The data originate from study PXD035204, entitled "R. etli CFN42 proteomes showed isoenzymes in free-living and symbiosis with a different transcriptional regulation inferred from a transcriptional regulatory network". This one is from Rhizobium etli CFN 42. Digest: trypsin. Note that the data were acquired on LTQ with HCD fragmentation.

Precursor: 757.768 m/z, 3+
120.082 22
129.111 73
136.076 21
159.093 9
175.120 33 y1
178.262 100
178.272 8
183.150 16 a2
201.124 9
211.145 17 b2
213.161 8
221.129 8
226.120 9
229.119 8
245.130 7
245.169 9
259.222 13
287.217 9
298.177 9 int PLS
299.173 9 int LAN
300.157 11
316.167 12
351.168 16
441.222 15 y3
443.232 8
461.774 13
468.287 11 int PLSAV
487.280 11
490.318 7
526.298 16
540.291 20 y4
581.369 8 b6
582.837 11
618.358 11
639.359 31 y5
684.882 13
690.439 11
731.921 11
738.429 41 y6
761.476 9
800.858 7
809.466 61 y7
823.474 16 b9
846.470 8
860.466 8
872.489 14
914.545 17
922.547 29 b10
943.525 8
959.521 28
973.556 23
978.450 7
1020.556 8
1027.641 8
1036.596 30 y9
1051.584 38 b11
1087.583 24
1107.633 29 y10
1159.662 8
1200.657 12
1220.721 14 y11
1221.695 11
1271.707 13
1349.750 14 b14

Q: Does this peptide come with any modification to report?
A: None to report.

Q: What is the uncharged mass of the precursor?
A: The m/z less the proton mass (1.00728), all multiplied by 3, is 2270.282 Da.

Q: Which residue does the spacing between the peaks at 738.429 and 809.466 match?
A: The distance between the peaks is 71.037, which fits the residue mass of alanine (A), 71.037.

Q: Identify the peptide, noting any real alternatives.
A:
1. IPLSAVGANVELANLAVVVHER	99%

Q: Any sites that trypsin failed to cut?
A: No, none.